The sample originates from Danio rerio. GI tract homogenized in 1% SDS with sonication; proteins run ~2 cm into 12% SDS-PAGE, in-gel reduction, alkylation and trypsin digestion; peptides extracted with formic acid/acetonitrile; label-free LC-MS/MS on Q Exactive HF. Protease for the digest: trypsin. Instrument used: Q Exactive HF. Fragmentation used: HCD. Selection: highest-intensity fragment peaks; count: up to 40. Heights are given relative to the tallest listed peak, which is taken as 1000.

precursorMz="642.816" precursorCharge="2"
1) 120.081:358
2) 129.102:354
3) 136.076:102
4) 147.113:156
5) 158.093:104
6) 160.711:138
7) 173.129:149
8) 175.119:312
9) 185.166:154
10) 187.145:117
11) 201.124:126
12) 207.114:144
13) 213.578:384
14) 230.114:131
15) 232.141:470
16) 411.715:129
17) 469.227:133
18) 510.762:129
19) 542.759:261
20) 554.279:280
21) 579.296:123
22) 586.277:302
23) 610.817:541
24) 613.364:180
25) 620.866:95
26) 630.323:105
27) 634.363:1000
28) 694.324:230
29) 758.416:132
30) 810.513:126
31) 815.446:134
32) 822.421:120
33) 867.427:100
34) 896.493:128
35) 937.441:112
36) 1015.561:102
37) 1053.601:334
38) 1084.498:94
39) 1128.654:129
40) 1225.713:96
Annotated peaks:
120.081  immonium F
158.093  y1-NH3
173.129  a2
175.119  y1
201.124  b2
411.715  y7++
469.227  y8++
510.762  y9-CH4SO++
542.759  y9++
554.279  y10-CH4SO++
579.296  y5
586.277  y10++
610.817  prec-CH4SO++
630.323  y6-CH4SO
694.324  y6
758.416  y7-CH4SO
822.421  y7
937.441  y8
1084.498  y9
Likeliest peptide: LSFDKDAM(ox)VSR [0.99]
Modifications: oxidation on M8 | Molecular formula: C54H89N15O19S | Calculated mass: 1283.6180 Da | Share of listed intensity explained: 45% | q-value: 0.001 | Protein match: Transaldolase (taldo1, Q6P6Y0) | Location: 111-121 | Neutral mass: 1283.617 Da